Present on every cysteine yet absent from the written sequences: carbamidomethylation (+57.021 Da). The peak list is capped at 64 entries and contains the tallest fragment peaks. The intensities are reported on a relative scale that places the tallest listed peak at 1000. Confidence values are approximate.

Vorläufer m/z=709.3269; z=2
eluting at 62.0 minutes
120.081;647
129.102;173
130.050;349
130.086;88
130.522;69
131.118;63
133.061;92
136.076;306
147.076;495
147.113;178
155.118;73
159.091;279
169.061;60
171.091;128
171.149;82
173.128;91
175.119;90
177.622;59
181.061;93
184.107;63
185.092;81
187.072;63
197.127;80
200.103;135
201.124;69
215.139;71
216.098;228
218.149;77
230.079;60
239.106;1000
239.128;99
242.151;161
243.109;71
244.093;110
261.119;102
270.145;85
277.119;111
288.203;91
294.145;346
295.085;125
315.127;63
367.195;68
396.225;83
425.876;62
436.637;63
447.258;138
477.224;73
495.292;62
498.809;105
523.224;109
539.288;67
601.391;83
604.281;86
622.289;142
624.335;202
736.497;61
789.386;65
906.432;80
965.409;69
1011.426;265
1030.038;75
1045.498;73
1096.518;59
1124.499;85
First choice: EQQHVMEELFQ (confident)
Modifications: none
Mass error: +3.4 ppm
Intensity explained: 30%
Bonds covered: 5 of 10
Source protein: DNA-dependent protein kinase catalytic subunit (PRKDC, P78527)
Protein positions: 1769-1779
Observed mass: 1416.639 Da
Order not shown by the fragments: E1-H4, M6-E8
Annotated peaks:
120.081;647 "Imm-F"
129.102;173 "none"
130.050;349 "y(1)-NH3"
130.086;88 "none"
130.522;69 "none"
131.118;63 "none"
133.061;92 "none"
136.076;306 "none"
147.076;495 "y(1)"
147.113;178 "none"
155.118;73 "none"
159.091;279 "none"
169.061;60 "none"
171.091;128 "none"
171.149;82 "none"
173.128;91 "none"
175.119;90 "none"
177.622;59 "none"
181.061;93 "none"
184.107;63 "none"
185.092;81 "none"
187.072;63 "none"
197.127;80 "none"
200.103;135 "none"
201.124;69 "none"
215.139;71 "none"
216.098;228 "none"
218.149;77 "none"
230.079;60 "none"
239.106;1000 "none"
239.128;99 "none"
242.151;161 "none"
243.109;71 "none"
244.093;110 "none"
261.119;102 "none"
270.145;85 "none"
277.119;111 "y(2)-NH3"
288.203;91 "none"
294.145;346 "y(2)"
295.085;125 "none"
315.127;63 "none"
367.195;68 "none"
396.225;83 "none"
425.876;62 "none"
436.637;63 "none"
447.258;138 "none"
477.224;73 "none"
495.292;62 "none"
498.809;105 "none"
523.224;109 "b(4)"
539.288;67 "none"
601.391;83 "none"
604.281;86 "b(5)-H2O"
622.289;142 "b(5)"
624.335;202 "none"
736.497;61 "none"
789.386;65 "none"
906.432;80 "none"
965.409;69 "none"
1011.426;265 "b(8)"
1030.038;75 "none"
1045.498;73 "none"
1096.518;59 "none"
1124.499;85 "b(9)"

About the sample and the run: Taxonomy: Homo sapiens. Study of adaptive kinome responses to the farnesyltransferase inhibitor tipifarnib in an HRAS Q61K mutant fusion-negative rhabdomyosarcoma cell line. Cells were exposed to 100 nM tipifarnib for 24 or 48 hours, and active kinases were captured by multiplexed kinase inhibitor beads for LC-MS profiling. Experimental condition: strain: SMS-CTR; material: rhabdomyosarcoma cell line; genotype: HRAS Q61K mutant; extract: multiplexed kinase inhibitor bead enrichment. Protein cleavage by trypsin. Precursors were fragmented using HCD; instrument: Q Exactive HF.